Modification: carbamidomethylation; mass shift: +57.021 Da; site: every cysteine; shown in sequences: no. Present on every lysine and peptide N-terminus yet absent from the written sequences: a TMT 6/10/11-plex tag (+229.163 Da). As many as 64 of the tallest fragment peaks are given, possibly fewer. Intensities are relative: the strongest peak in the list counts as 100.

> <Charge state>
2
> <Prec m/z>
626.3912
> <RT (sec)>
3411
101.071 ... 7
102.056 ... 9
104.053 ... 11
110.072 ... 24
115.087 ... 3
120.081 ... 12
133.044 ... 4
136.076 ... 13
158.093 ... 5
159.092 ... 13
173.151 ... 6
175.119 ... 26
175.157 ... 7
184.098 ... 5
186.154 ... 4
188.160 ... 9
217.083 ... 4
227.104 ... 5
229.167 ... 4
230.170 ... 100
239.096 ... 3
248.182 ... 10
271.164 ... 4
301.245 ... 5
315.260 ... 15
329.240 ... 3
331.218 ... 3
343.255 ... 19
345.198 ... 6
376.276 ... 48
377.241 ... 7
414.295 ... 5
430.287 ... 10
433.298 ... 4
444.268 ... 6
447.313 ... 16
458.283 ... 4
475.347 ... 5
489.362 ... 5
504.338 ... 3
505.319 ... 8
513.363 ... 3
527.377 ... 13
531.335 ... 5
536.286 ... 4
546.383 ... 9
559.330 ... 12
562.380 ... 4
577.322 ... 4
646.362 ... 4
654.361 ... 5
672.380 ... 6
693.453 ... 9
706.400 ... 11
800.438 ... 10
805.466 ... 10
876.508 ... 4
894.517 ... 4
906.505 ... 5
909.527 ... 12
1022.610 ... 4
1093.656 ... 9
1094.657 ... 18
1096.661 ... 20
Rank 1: LSEFVAK, 0.98
PTMs: only the fixed ones
Formula: C53[13C]8H100N10[15N]2O15
Monoisotopic mass: 1250.7640 Da
Explained intensity: 47%
Cleavages seen: 6 of 6
Species: Oreochromis niloticus
Measured neutral mass: 1250.768 Da
Peak annotations: 376.276 y(1), 447.313 y(2), 546.383 y(3), 693.453 y(4), 909.527 y(6), 343.255 b(1), 430.287 b(2), 559.330 b(3), 706.400 b(4), 805.466 b(5), 876.508 b(6), 315.260 a(1), 531.335 a(3), 102.056 imm. E, 120.081 imm. F, 230.170 intact tag

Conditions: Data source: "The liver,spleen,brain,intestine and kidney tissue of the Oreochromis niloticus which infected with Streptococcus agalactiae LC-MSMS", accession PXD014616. Organism(s): Oreochromis niloticus niloticus. Tissue lysis in urea/SDS, reduction, alkylation, trypsin digestion, TMT labelling, pooling, high-pH reversed-phase fractionation, then nanoLC C18 with Q Exactive MS/MS (m/z 350-1300). Experimental condition: fraction: 5. Proteins were digested with trypsin. Mass spectrometer Q Exactive, fragmentation HCD.